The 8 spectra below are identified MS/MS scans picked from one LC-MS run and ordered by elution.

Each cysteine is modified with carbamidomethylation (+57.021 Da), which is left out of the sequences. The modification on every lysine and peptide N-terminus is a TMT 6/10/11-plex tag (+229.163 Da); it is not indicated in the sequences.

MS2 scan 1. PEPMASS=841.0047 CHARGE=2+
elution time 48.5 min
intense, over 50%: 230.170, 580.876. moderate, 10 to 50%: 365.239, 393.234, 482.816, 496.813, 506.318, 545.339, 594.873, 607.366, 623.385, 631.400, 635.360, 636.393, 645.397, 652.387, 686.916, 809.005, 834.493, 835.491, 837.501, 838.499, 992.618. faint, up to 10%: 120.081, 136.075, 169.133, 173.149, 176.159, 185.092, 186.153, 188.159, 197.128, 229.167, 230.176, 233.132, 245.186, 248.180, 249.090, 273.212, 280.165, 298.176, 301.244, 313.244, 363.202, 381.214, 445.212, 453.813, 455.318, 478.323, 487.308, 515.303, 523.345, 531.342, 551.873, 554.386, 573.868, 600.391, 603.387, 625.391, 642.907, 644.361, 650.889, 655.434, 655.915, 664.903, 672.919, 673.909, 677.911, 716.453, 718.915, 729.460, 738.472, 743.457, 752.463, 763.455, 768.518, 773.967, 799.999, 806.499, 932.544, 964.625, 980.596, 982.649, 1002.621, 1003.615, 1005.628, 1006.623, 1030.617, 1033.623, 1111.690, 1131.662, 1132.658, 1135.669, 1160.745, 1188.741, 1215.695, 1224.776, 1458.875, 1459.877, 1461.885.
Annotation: 136.075 is imm(Y); 230.170 is whole tag; 245.186 is y2; 280.165 is int PVT-H2O; 298.176 is int PVT; 365.239 is a1; 393.234 is b1; 445.212 is int PVTM(ox); 478.323 is a2; 506.318 is b2; 545.339 is b5++; 554.386 is int KPV; 594.873 is b6++; 600.391 is int LEK; 607.366 is a3; 625.391 is y6-CH4SO; 635.360 is b3; 636.393 is b7-H2O++; 645.397 is b7++; 655.434 is int KPVT; 718.915 is b8++; 809.005 is prec-CH4SO++; 964.625 is a4; 982.649 is y7-CH4SO; 992.618 is b4; 1111.690 is y8-CH4SO; 1160.745 is a6; 1188.741 is b6; 1224.776 is y9-CH4SO
What it could be:
  YLEKPVTM(ox)LL | 0.99

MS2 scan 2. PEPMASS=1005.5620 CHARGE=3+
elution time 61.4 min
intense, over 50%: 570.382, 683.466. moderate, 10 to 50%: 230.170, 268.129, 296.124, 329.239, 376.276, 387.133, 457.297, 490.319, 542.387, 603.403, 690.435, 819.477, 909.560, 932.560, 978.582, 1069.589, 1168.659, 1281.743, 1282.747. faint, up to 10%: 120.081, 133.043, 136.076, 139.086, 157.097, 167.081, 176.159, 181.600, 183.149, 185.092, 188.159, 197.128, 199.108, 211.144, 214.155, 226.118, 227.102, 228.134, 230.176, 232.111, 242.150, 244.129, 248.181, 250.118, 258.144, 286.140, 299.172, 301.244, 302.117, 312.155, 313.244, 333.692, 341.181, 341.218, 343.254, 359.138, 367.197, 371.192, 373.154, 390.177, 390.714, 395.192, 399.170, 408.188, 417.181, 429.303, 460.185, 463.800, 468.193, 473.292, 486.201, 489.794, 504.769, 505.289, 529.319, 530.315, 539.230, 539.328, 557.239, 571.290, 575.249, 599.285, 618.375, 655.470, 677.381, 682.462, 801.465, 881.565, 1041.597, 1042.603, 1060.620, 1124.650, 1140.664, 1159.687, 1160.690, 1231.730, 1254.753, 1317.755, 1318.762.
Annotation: 133.043 is imm(C(cam)); 157.097 is int PS-CO; 167.081 is int PS-H2O; 183.149 is int LP-CO; 185.092 is int PS; 199.108 is int PE-CO; 211.144 is int LP; 214.155 is int QI-CO; 227.102 is int PE; 228.134 is int VQ; 230.170 is whole tag; 242.150 is int QI; 258.144 is int SAV; 268.129 is int PST-H2O; 286.140 is int PST; 299.172 is int AVQ; 301.244 is a1; 329.239 is b1; 341.218 is int VQL; 371.192 is int QLE; 376.276 is y1; 387.133 is int PEC; 417.181 is int PSTM; 429.303 is a2; 457.297 is b2; 473.292 is y2-NH3; 486.201 is int PECV; 490.319 is y2; 542.387 is a3; 570.382 is b3; 575.249 is int PSTMSA; 599.285 is int PECVL; 603.403 is y3; 655.470 is a4; 683.466 is b4; 690.435 is y4; 801.465 is y5-H2O; 819.477 is y5; 881.565 is a6; 909.560 is b6; 932.560 is y6; 1041.597 is a7; 1042.603 is y7-H2O; 1060.620 is y7; 1069.589 is b7; 1140.664 is a8; 1159.687 is y8; 1160.690 is y8 M+1; 1168.659 is b8; 1281.743 is b9; 1282.747 is b9 M+1; 1317.755 is y10; 1318.762 is y10 M+1
What it could be:
  VQILPECVLPSTMSAVQLESLNK | 0.99

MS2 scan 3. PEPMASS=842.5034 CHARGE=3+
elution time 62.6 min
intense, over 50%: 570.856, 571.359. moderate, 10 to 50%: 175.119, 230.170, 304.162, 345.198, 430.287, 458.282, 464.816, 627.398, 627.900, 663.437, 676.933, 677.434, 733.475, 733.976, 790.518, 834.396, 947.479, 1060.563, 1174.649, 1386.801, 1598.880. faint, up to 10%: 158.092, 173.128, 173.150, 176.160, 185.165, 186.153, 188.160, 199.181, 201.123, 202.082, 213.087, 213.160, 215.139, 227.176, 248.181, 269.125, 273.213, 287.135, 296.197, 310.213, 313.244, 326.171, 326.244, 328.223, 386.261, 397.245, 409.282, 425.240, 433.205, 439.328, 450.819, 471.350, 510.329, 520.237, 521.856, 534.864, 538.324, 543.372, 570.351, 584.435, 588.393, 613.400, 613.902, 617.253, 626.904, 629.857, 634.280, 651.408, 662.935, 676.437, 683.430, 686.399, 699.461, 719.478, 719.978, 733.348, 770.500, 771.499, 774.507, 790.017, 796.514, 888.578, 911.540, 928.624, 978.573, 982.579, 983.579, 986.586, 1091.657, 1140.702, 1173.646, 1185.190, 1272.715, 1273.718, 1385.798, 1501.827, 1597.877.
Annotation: 158.092 is y1-NH3; 173.128 is int TV-CO; 175.119 is y1; 185.165 is int LV-CO; 199.181 is int LL-CO; 201.123 is int TV; 202.082 is int NS; 213.087 is int PD; 213.160 is int LV; 215.139 is int LT; 227.176 is int LL; 230.170 is whole tag; 287.135 is y2-NH3; 304.162 is y2; 310.213 is int LLT-H2O; 326.171 is int PDL; 326.244 is int LVL; 328.223 is int LLT; 345.198 is b1; 425.240 is int PDLV; 430.287 is a2; 433.205 is y3; 439.328 is int LVLL; 458.282 is b2; 464.816 is b4++; 471.350 is int LK; 520.237 is y4; 538.324 is int PDLVL; 543.372 is a3; 570.856 is b6++; 571.359 is b6++ M+1; 584.435 is int LLK; 617.253 is y5-NH3; 627.398 is b7++; 627.900 is b7++ M+1; 634.280 is y5; 651.408 is int PDLVLL; 676.933 is b8++; 677.434 is b8++ M+1; 683.430 is int LKPD; 733.348 is y6; 733.475 is b9++; 733.976 is b9++ M+1; 790.017 is b10++; 790.518 is b10++ M+1; 834.396 is y7; 928.624 is b4; 947.479 is y8; 1060.563 is y9; 1140.702 is b6; 1173.646 is y10; 1174.649 is y10 M+1; 1272.715 is y11; 1273.718 is y11 M+1; 1385.798 is y12; 1386.801 is y12 M+1; 1597.877 is y14
What it could be:
  DLLKPDLVLLLTVNSEER | 0.99

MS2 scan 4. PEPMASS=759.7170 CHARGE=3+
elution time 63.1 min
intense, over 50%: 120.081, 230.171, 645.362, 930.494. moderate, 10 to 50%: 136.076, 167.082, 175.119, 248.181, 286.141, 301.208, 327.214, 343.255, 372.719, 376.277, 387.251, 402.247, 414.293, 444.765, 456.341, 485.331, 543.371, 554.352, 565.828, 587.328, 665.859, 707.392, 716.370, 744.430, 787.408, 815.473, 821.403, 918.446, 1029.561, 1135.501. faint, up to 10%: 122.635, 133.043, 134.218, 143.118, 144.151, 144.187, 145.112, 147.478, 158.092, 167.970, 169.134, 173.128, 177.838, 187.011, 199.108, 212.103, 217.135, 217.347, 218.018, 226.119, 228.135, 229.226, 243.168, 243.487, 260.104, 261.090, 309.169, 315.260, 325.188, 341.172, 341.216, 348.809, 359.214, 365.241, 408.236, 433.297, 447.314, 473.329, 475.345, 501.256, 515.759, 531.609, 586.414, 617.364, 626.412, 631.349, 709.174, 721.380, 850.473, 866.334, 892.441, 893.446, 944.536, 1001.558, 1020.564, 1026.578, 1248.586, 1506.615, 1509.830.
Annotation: 133.043 is imm(C(cam)); 158.092 is y1-NH3; 175.119 is y1; 228.135 is int GGL; 230.171 is whole tag; 286.141 is int VAD; 301.208 is b1; 327.214 is y3-H2O; 402.247 is y4; 414.293 is b2; 485.331 is b3; 587.328 is y6; 617.364 is a4; 645.362 is b4; 716.370 is y7; 744.430 is b5; 787.408 is y8; 815.473 is b6; 918.446 is y9; 930.494 is b7; 1029.561 is b8; 1135.501 is y11; 1248.586 is y12
What it could be:
  ALACVADVLGCMAEGQGGLR | 0.99

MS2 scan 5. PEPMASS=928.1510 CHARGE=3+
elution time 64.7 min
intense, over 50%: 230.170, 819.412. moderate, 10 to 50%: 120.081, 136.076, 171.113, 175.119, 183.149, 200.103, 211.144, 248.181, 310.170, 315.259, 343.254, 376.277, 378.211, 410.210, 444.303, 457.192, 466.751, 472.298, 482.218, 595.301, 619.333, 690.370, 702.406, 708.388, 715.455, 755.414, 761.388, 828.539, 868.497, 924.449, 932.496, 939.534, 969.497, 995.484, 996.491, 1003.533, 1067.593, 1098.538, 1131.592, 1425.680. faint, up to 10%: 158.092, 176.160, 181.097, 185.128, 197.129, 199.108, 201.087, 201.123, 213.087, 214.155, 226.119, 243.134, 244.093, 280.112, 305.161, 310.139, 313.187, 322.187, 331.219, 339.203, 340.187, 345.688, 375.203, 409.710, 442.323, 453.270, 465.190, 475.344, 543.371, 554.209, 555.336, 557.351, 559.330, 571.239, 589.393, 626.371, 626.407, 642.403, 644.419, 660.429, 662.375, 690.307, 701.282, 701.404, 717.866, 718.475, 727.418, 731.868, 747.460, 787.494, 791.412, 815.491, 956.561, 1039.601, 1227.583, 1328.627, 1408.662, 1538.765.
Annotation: 120.081 is imm(F); 158.092 is y1-NH3; 171.113 is int PT-CO; 175.119 is y1; 181.097 is int PT-H2O; 183.149 is int LP-CO; 185.128 is int LA; 199.108 is int PT; 200.103 is int AQ; 201.087 is int AE; 211.144 is int LP; 230.170 is whole tag; 243.134 is int EL; 244.093 is int EN; 305.161 is y2-NH3; 313.187 is int LAQ; 315.259 is a1; 322.187 is y2; 343.254 is b1; 375.203 is int NFL; 444.303 is a2; 457.192 is int PTEE; 465.190 is y3-NH3; 472.298 is b2; 482.218 is y3; 555.336 is b3-CH4SO; 571.239 is int PTEEN; 595.301 is y4; 619.333 is b3; 626.371 is b4-CH4SO; 662.375 is a4; 690.370 is b4; 708.388 is y5; 755.414 is b5-CH4SO; 791.412 is a5; 819.412 is b5; 868.497 is b6-CH4SO; 932.496 is b6; 939.534 is b7-CH4SO; 969.497 is y7; 1003.533 is b7; 1067.593 is b8-CH4SO; 1098.538 is y8; 1131.592 is b8; 1227.583 is y9; 1328.627 is y10; 1408.662 is y11-NH3; 1425.680 is y11; 1538.765 is y12
What it could be:
  IEM(ox)AELAQILPTEENFLLCFR | 0.99

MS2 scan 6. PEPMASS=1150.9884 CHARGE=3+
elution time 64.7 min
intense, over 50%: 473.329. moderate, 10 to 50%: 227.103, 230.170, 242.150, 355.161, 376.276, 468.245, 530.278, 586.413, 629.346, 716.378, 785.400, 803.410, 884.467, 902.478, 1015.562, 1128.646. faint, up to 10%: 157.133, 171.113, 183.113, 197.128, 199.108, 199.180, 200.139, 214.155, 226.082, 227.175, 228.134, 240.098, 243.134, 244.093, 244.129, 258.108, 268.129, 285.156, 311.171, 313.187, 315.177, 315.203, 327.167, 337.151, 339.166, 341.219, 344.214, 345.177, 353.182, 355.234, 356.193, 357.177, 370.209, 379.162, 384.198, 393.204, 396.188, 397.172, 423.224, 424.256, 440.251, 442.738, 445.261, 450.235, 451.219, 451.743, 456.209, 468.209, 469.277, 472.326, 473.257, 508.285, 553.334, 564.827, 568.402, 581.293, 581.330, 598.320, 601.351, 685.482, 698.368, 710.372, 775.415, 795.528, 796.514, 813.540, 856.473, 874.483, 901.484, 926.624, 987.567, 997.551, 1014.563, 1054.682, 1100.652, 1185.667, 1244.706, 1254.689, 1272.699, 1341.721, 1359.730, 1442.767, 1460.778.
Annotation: 171.113 is int LG; 199.108 is int TP; 199.180 is int LL-CO; 200.139 is int NL-CO; 214.155 is int QL-CO; 226.082 is int EN-H2O; 227.103 is int PE; 227.175 is int LL; 228.134 is int NL; 230.170 is whole tag; 240.098 is int EQ-H2O; 242.150 is int QL; 243.134 is int IE; 244.093 is int EN; 244.129 is int GVS; 258.108 is int EQ; 285.156 is int NLG; 313.187 is int AIQ; 337.151 is int PEQ-H2O; 339.166 is int IEN-H2O; 341.219 is int IQV; 344.214 is b1; 345.177 is int LGSS; 355.161 is int PEQ; 355.234 is int QLI; 356.193 is int NLGA; 357.177 is int IEN; 370.209 is int GAIQ; 376.276 is y1; 445.261 is a2; 456.209 is int TPEQ; 468.245 is int PEQL; 473.257 is b2; 473.329 is y2; 530.278 is b3; 568.402 is y3-H2O; 581.330 is int PEQLI; 586.413 is y3; 601.351 is a4; 629.346 is b4; 685.482 is y4; 698.368 is b5-H2O; 710.372 is int PEQLIE; 716.378 is b5; 775.415 is a6; 785.400 is b6-H2O; 796.514 is y5-NH3; 803.410 is b6; 813.540 is y5; 874.483 is a7; 884.467 is b7-H2O; 902.478 is b7; 926.624 is y6; 987.567 is a8; 997.551 is b8-H2O; 1015.562 is b8; 1054.682 is y8; 1100.652 is a9; 1128.646 is b9; 1185.667 is b10; 1244.706 is a11; 1254.689 is b11-H2O; 1272.699 is b11; 1341.721 is b12-H2O; 1359.730 is b12; 1442.767 is b13-H2O; 1460.778 is b13
What it could be:
  NEGVSSVLLGSSTPEQLIENLGAIQVLPK | 0.99

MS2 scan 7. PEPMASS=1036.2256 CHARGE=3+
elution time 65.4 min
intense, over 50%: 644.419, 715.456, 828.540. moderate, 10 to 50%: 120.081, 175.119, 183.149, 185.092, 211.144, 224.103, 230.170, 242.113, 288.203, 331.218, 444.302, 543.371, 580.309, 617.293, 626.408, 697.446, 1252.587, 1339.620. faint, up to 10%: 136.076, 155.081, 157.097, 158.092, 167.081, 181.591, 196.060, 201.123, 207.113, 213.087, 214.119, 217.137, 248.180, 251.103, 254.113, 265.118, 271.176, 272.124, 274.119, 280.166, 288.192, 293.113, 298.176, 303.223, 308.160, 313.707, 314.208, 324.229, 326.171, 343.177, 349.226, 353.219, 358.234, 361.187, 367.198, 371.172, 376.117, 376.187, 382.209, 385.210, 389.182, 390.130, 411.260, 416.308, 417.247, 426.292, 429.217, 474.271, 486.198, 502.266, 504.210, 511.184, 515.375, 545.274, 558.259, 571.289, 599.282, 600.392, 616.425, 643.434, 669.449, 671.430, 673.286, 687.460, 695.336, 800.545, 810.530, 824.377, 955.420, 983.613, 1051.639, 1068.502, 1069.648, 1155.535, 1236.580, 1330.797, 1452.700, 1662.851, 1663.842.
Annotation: 120.081 is imm(F); 136.076 is imm(Y); 155.081 is int PG; 157.097 is int SP-CO; 158.092 is y1-NH3; 167.081 is int SP-H2O; 175.119 is y1; 183.149 is int LP-CO; 185.092 is int SP; 201.123 is int VT; 211.144 is int LP; 213.087 is int DP; 224.103 is int PGS-H2O; 230.170 is whole tag; 242.113 is int PGS; 254.113 is int SPS-H2O; 265.118 is int YE-CO; 271.176 is y2-NH3; 272.124 is int SPS; 280.166 is int LSP-H2O; 288.203 is y2; 293.113 is int YE; 298.176 is int LSP; 303.223 is a1; 314.208 is int IVT; 324.229 is int PLL; 326.171 is int LDP; 331.218 is b1; 376.117 is int MED; 376.187 is int FLD; 385.210 is int LSPS; 389.182 is int PGSF; 411.260 is int PLLS; 416.308 is a2; 417.247 is y3; 426.292 is b2-H2O; 429.217 is int PSLM; 444.302 is b2; 502.266 is int PGSFL; 515.375 is a3; 543.371 is b3; 558.259 is int PSLME; 580.309 is y4; 616.425 is a4; 617.293 is int PGSFLD; 626.408 is b4-H2O; 644.419 is b4; 673.286 is int PSLMED; 687.460 is a5; 695.336 is y5; 697.446 is b5-H2O; 715.456 is b5; 800.545 is a6; 810.530 is b6-H2O; 824.377 is y6; 828.540 is b6; 955.420 is y7; 1051.639 is b9-H2O; 1068.502 is y8; 1069.648 is b9; 1155.535 is y9; 1252.587 is y10; 1339.620 is y11; 1452.700 is y12; 1662.851 is y14; 1663.842 is y14 M+1
What it could be:
  TIVTALPGSFLDPLLSPSLMEDYELR | 0.99

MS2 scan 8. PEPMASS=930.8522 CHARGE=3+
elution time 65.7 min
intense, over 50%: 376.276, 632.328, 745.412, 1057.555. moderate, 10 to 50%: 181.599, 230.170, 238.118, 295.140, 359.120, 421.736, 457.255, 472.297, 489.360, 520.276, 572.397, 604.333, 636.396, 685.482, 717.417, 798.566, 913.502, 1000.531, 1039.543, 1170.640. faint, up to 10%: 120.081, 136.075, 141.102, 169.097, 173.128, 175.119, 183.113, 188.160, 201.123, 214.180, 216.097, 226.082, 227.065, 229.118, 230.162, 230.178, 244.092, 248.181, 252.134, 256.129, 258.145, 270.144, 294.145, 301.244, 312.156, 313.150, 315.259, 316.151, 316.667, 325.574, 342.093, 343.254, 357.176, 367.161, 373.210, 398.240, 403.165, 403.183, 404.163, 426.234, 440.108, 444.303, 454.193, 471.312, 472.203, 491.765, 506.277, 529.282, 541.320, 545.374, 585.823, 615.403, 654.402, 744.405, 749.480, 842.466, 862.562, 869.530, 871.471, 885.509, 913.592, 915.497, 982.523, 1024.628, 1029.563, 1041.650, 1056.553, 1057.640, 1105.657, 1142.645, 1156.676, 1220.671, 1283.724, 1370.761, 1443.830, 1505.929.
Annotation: 141.102 is int PA-CO; 169.097 is int PA; 173.128 is int LS-CO; 183.113 is int LS-H2O; 201.123 is int LS; 216.097 is int ASG; 229.118 is int LD; 230.170 is whole tag; 238.118 is int PAS-H2O; 244.092 is int DQ; 256.129 is int PAS; 258.145 is int SGL; 313.150 is int PASG; 315.259 is a1; 316.151 is int SLD; 343.254 is b1; 357.176 is int LDQ; 359.120 is int DQD; 376.276 is y1; 403.165 is int ECL; 403.183 is int SSLD; 426.234 is int PASGL; 444.303 is a2; 472.203 is int LDQD; 472.297 is b2; 489.360 is y2; 572.397 is y3-CH4SO; 604.333 is a3; 632.328 is b3; 636.396 is y3; 685.482 is y4-CH4SO; 717.417 is a4; 745.412 is b4; 749.480 is y4; 798.566 is y5-CH4SO; 842.466 is b5; 862.562 is y5; 885.509 is a6; 913.502 is b6; 913.592 is y6-CH4SO; 982.523 is b7-H2O; 1000.531 is b7; 1029.563 is a8; 1039.543 is b8-H2O; 1041.650 is y7-CH4SO; 1057.555 is b8; 1105.657 is y7; 1142.645 is a9; 1156.676 is y8-CH4SO; 1170.640 is b9; 1220.671 is y8; 1283.724 is b10; 1370.761 is b11; 1443.830 is y11-CH4SO
What it could be:
  IECLPASGLLSSLDQDLLM(ox)LK | 0.99

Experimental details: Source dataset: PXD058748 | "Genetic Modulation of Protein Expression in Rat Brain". The sample under study is from Rattus norvegicus. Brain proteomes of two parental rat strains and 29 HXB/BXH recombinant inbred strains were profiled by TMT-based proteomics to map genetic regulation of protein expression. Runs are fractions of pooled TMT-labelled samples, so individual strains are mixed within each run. Conditions of this sample: material: whole brain. Proteolysis was carried out with trypsin. Note that the data were acquired on Orbitrap Fusion with HCD fragmentation.